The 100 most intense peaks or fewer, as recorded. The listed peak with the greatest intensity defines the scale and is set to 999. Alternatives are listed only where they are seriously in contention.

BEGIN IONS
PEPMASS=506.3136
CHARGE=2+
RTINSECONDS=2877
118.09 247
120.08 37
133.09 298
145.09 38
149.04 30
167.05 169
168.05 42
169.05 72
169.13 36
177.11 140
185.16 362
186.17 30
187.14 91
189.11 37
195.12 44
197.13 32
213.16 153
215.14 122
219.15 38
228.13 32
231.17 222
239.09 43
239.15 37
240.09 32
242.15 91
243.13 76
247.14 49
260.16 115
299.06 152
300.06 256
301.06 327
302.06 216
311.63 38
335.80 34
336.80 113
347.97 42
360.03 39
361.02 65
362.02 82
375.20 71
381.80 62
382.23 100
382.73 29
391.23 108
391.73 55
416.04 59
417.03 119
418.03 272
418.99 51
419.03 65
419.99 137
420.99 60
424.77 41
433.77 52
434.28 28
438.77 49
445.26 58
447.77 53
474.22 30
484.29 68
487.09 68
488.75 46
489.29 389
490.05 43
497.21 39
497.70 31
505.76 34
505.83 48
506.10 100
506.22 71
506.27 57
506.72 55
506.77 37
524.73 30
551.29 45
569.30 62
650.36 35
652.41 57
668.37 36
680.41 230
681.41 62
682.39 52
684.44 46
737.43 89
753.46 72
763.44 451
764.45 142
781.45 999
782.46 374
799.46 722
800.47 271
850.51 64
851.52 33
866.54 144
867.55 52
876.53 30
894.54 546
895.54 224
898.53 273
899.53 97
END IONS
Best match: IVDRPVTLV
Posterior probability: 99%
Mods: none | Intensity explained: 55% | Cleavages seen: 7 of 8 | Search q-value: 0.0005 | Protein's organism: Homo sapiens | Order not fixed by the main ion series: P5-V6
Fragment annotation:
| m/z | ion |
|---|---|
| 118.09 | y1 |
| 169.13 | int(PV-CO) |
| 185.16 | a2 |
| 186.17 | a2 M+1 |
| 187.14 | int(TL-CO) |
| 197.13 | int(PV) |
| 213.16 | b2 |
| 215.14 | int(TL) |
| 231.17 | y2 |
| 382.23 | b7-H2O^2 |
| 382.73 | b7-H2O^2 M+1 |
| 391.23 | b7^2 |
| 391.73 | b7^2 M+1 |
| 438.77 | b8-H2O^2 |
| 447.77 | b8^2 |
| 484.29 | b4 |
| 652.41 | a6 |
| 680.41 | b6 |
| 681.41 | b6 M+1 |
| 684.44 | y6 |
| 753.46 | a7 |
| 763.44 | b7-H2O |
| 764.45 | b7-H2O M+1 |
| 781.45 | b7 |
| 782.46 | b7 M+1 |
| 799.46 | y7 |
| 800.47 | y7 M+1 |
| 866.54 | a8 |
| 867.55 | a8 M+1 |
| 876.53 | b8-H2O |
| 894.54 | b8 |
| 895.54 | b8 M+1 |
| 898.53 | y8 |
| 899.53 | y8 M+1 |

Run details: Organism(s): Homo sapiens. Experimental condition: material: tumor tissue; clinical group: clear cell renal cell carcinoma; extract: HLA class I peptides (W6/32 immunoprecipitation). Protease treatment was omitted before the peptides were measured. Instrument: LTQ Orbitrap; fragmentation: HCD.